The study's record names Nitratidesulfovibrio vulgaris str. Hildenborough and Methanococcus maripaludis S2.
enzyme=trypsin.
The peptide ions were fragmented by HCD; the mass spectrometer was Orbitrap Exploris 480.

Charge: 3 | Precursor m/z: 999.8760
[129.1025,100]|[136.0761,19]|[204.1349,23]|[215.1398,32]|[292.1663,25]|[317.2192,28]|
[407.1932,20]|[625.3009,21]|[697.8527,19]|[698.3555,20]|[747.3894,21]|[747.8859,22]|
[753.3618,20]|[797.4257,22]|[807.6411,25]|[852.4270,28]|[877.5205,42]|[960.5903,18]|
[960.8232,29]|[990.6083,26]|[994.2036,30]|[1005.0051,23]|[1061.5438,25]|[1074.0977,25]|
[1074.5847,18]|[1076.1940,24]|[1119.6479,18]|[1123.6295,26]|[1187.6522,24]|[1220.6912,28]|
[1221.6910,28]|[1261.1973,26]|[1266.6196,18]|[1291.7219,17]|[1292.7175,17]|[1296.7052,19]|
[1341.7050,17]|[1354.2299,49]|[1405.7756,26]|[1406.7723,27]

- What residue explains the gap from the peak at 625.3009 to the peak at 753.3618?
  The residue mass of glutamine (Q) is 128.0586, which matches the gap of 128.0609.

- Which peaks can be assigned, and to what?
  y2 = 204.1349, y3 = 317.2192, y8 = 877.5205, y9 = 990.6083, y10 = 1119.6479, y11 = 1220.6912, y12 = 1291.7219, y13 = 1405.7756, b2 = 292.1663, b3 = 407.1932, b5 = 625.3009, b6 = 753.3618, b7 = 852.4270, b12++ = 697.8527, b13++ = 747.3894, y1-H2O = 129.1025, prec-NH3+++ = 994.2036, immonium Y = 136.0761, b12++ M+1 = 698.3555, b13++ M+1 = 747.8859, y11 M+1 = 1221.6910, y12 M+1 = 1292.7175, y13 M+1 = 1406.7723

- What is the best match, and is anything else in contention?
  YKDAFQVEEGKVVVNATEIGFEKVLGK
Estimated confidence: confident, 99%

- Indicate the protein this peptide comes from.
  Large ribosomal subunit protein uL15 (rpl15, Q6LXD1, Methanococcus maripaludis), residues 85 to 111.

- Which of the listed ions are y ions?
  y2, y3, y8, y9, y10, y11, y12 and y13.

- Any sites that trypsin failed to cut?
  Total missed: 3 (after K2, K11 and K23).